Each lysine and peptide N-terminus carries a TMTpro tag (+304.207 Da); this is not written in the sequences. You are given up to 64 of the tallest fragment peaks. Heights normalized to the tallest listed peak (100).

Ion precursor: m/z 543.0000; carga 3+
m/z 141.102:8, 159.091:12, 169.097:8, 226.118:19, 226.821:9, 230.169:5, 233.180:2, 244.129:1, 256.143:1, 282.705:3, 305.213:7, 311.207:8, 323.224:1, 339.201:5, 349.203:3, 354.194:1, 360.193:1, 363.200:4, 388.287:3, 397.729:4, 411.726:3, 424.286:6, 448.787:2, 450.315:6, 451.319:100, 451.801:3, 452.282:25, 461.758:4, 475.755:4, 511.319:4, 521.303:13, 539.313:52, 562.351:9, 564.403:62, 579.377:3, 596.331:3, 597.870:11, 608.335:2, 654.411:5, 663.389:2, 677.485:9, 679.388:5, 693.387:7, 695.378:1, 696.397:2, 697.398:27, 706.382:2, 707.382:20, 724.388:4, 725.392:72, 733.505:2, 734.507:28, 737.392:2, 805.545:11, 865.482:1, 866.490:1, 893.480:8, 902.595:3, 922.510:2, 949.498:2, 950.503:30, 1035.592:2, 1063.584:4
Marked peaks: y1 +K = 451.319 | y2 +I = 564.403 | y2 2+ = 282.705 | y3 +L = 677.485 | y4 +G = 734.507 | y5 +A = 805.545 | y6 +P = 902.595 | y6 2+ = 451.801 | b1 +F = 452.282 | b2 +S = 539.313 | b3 +W = 725.392 | b5 +PA = 893.480 | b6 +G = 950.503 | b7 +L = 1063.584 | b2-H2O = 521.303 | b3-H2O = 707.382 | a1 = 424.286 | a2 = 511.319 | a3 = 697.398 | a5 = 865.482 | a6 = 922.510 | a7 = 1035.592 | int PA-CO = 141.102 | int PA = 169.097 | int PAG = 226.118 | int PAGL = 339.201 | imm(W) = 159.091 | tag ion = 305.213 | a5 13C = 866.490
Sequence: FSWPAGLIK 99%
Modifications: only the fixed ones
Molecular formula: C67[13C]14H125N13[15N]4O17
Theoretical neutral mass: 1625.9790 Da
Species: Bdellovibrio bacteriovorus
Precursor neutral mass: 1625.978 Da
Order not shown by the fragments: none

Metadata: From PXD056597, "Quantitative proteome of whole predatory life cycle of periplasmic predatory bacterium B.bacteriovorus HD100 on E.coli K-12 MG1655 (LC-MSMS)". The sample analysed here came from Bdellovibrio bacteriovorus HD100. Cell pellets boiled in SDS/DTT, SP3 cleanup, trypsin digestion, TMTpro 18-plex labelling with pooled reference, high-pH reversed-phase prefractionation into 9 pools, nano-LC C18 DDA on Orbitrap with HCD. Experimental condition: strain: HD100 and K-12 MG1655; material: cell pellet; genotype: wild type; medium: Ca/HEPES buffer. Proteins were cut into peptides with trypsin. The instrument in this experiment was Orbitrap Fusion Lumos.